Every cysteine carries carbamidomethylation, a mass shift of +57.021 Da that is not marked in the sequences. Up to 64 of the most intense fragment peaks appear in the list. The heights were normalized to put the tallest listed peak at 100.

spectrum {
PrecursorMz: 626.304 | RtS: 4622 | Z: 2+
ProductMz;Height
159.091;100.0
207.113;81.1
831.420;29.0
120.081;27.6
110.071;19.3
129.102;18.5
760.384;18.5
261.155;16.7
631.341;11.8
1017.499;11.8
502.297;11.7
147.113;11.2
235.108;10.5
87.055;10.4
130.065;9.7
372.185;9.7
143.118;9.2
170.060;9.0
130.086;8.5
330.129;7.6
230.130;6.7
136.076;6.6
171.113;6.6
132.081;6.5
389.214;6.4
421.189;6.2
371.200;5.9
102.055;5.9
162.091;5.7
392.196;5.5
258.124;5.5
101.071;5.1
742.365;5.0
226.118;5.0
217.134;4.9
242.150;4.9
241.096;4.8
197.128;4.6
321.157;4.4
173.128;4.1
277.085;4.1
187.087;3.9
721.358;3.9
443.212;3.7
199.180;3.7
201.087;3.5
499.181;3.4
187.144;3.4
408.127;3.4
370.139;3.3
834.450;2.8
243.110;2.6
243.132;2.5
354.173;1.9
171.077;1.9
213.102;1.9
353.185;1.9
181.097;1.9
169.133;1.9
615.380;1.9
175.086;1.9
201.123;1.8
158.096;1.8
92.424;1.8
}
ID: SFWAEELQNK, very strong
Modified residues: none; Monoisotopic mass: 1250.5932 Da; Matched intensity: 73%; Bond coverage: 8 of 9; Measured neutral mass: 1250.593 Da
Peak annotations:
ion	m/z
imm(N)	87.06
imm(Q)	101.07
imm(E)	102.06
imm(F)	120.08
y1-H2O+	129.10
y1-NH3+	130.09
y1+	147.11
imm(W)	159.09
internal-AE	201.09
a2+	207.11
internal-WA-CO	230.13
b2+	235.11
internal-LQ	242.15
internal-QN	243.11
internal-EL	243.13
internal-WA	258.12
y2+	261.16
internal-AEE	330.13
y3-H2O+	371.20
y3-NH3+	372.19
y3+	389.21
b3+	421.19
internal-AEEL	443.21
y4+	502.30
y5+	631.34
y6+	760.38
y7+	831.42
y8+	1017.50

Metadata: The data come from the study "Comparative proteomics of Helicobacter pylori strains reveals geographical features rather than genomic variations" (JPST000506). Sample conditions: organism: Helicobacter pylori. Proteins were proteolysed with trypsin.